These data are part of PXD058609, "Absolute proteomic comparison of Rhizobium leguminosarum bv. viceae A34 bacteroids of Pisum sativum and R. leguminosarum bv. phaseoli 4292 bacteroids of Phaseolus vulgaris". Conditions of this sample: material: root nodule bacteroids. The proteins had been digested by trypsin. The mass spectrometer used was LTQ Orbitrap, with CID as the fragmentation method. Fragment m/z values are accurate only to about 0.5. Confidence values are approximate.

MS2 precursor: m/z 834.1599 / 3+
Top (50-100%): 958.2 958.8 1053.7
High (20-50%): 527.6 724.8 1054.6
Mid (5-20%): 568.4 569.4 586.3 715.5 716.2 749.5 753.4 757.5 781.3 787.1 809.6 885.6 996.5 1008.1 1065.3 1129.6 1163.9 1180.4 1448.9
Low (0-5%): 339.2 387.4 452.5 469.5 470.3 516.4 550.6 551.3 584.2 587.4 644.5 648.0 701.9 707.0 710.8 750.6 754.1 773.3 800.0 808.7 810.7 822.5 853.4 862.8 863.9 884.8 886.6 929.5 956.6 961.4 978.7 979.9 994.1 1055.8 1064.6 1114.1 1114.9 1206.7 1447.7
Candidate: AATENVPLSLPIKIPAGALQEIVR, probability 0.99
Elemental formula: C113H194N30O33; Share of listed intensity explained: 58%; Cleavages seen: 13 of 23; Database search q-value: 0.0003; Protein: Tyrosinase (GGE66_006743, A0A7W7E3W6); Protein positions: 346-369; Organism: Rhizobium leguminosarum; Measured neutral mass: 2499.458 Da; Residues whose order the peaks leave open: A1-E4, P7-S9, P11-I12, K13-I14, G17-A18, Q20-E21, I22-V23
What each peak is:
1053.7: y10
958.2: y18^2
1054.6: y10+i
527.6: y10^2
724.8: b14^2
753.4: y21^3 or y14^2
715.5: b14-H2O^2
716.2: b14-NH3^2
1008.1: y19^2
586.3: b6
568.4: b6-H2O
809.6: y15^2
885.6: y8
996.5: b10
757.5: y6
1163.9: b23^2
1064.6: y20^2
808.7: b16^2
886.6: y8+i
956.6: y9
644.5: y5
648.0: y12^2
587.4: b6+i
1206.7: b12
387.4: y3